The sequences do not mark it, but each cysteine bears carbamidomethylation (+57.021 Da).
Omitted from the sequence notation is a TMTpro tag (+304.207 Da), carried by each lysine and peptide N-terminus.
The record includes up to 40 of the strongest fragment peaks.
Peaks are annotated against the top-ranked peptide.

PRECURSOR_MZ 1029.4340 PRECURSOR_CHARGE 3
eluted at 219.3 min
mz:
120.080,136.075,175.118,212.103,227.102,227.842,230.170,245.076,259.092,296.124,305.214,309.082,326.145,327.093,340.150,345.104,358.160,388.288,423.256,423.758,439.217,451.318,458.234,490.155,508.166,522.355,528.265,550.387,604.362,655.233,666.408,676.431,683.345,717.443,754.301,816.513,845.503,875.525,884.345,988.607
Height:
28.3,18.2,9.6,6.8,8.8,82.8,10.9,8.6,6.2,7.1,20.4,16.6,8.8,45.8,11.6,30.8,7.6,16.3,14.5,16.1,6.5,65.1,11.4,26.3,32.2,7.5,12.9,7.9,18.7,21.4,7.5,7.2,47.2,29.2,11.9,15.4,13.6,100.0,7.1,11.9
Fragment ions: 175.118 (y1), 305.214 (intact tag), 458.234 (y4), 604.362 (b3), 683.345 (y6), 717.443 (b4), 816.513 (b5)
Leading candidate: VEAIVIS(+79.97)DEET(+79.97)DVS(+79.97)DEQPQGPER (75%) / something unlisted (25%)

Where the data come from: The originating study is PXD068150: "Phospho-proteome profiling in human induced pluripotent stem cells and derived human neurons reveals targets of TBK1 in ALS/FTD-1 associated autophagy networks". The sample was taken from Homo sapiens. Conditions of this sample: method: TMTpro 18-plex, Orbitrap HCD MS2. Proteolytic enzyme: trypsin. The experiment used HCD for fragmentation.